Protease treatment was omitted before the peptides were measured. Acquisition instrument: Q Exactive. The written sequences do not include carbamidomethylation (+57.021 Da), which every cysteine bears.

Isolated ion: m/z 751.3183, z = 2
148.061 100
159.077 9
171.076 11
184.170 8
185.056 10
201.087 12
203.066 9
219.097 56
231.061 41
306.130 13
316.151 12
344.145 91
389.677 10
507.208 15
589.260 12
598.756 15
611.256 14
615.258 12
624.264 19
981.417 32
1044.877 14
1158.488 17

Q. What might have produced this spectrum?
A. DDLYKDSSGNTSAE [99%]

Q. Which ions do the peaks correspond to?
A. y(1)+ = 148.06; internal SA = 159.08; y(2)-H2O+ = 201.09; a(2)+ = 203.07; y(2)+ = 219.10; b(2)+ = 231.06; y(3)+ = 306.13; a(3)+ = 316.15; b(3)+ = 344.15; b(4)+ = 507.21; b(11)++ = 598.76; b(9)+ = 981.42; y(11)+ = 1158.49

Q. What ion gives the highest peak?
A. m/z 148.061 is y(1)+: the last residue (E), charge 1+.